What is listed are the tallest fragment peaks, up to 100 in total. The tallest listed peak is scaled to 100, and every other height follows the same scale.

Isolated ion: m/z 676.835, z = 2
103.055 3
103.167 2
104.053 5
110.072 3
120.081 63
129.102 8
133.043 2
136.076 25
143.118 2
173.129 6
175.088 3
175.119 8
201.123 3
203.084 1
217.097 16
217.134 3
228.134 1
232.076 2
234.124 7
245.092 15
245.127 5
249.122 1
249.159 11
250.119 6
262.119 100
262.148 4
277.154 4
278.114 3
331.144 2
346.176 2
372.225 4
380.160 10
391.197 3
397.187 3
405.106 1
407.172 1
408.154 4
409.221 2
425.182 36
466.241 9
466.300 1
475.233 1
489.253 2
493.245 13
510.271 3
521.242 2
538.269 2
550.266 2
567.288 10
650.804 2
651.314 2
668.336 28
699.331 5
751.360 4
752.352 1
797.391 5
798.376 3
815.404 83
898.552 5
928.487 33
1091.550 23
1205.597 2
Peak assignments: 120.081 (F immonium); 136.076 (Y immonium); 175.119 (y(1)); 234.124 (a(2)); 245.092 (b(2)-NH3); 245.127 (y(2)-NH3); 249.122 (internal FT); 249.159 (internal YI-CO); 250.119 (internal NY-CO); 262.119 (b(2)); 262.148 (y(2)); 277.154 (internal YI); 278.114 (internal NY); 391.197 (internal NYI); 397.187 (a(3)); 407.172 (b(3)-H2O); 408.154 (b(3)-NH3); 409.221 (y(3)); 425.182 (b(3)); 466.241 (y(4)); 510.271 (a(4)); 521.242 (b(4)-NH3); 538.269 (b(4)); 550.266 (y(5)-NH3); 567.288 (y(5)); 651.314 (y(6)-NH3); 668.336 (y(6)); 797.391 (y(7)-H2O); 798.376 (y(7)-NH3); 815.404 (y(7)); 928.487 (y(8)); 1091.550 (y(9)); 1205.597 (y(10))
Top candidate: FNYIFTTGFSR (prob. 0.99)
Modifications: none
Chemical formula: C65H89N15O17
Theoretical neutral mass: 1351.6561 Da
Intensity explained: 82%
Bond coverage: 10 of 10
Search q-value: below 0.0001
Organism: Nematostella vectensis
Observed mass: 1351.655 Da

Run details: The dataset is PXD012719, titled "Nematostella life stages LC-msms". Sampled organism(s): Nematostella vectensis. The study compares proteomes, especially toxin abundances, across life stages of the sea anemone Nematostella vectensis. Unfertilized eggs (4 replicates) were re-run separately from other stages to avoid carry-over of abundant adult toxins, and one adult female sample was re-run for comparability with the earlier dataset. Enzymatic digestion was performed using trypsin. Setup: Q Exactive, HCD.